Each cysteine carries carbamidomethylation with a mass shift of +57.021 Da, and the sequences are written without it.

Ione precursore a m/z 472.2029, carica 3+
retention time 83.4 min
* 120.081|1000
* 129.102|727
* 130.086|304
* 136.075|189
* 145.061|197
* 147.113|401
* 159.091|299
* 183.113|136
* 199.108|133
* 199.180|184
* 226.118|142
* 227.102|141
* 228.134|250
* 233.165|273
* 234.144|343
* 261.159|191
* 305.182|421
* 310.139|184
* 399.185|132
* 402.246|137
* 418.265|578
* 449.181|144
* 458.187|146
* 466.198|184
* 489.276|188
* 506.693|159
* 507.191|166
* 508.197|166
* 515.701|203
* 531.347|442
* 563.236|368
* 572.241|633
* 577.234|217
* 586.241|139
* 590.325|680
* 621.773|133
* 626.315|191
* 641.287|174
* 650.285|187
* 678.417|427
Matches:
- DGVIDWASWAEK plus a calcium ion in place of two protons (+37.947 Da), site not determined (prob. 0.40)
Neutral mass: 1413.587 Da
Peak assignments:
129.102 → y1-H2O
572.241 → y9++
147.113 → y1
563.236 → y9-H2O++
130.086 → y1-NH3
159.091 → W immonium
515.701 → y8++
145.061 → a2
650.285 → y11++
466.198 → precursor-H2O+++
641.287 → y11-H2O++
507.191 → y8-NH3++
506.693 → y8-H2O++
621.773 → y10++

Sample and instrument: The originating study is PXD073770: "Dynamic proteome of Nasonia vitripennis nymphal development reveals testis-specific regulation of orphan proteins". Derived from Nasonia vitripennis. Digestion protease: trypsin. MS used: Q Exactive HF.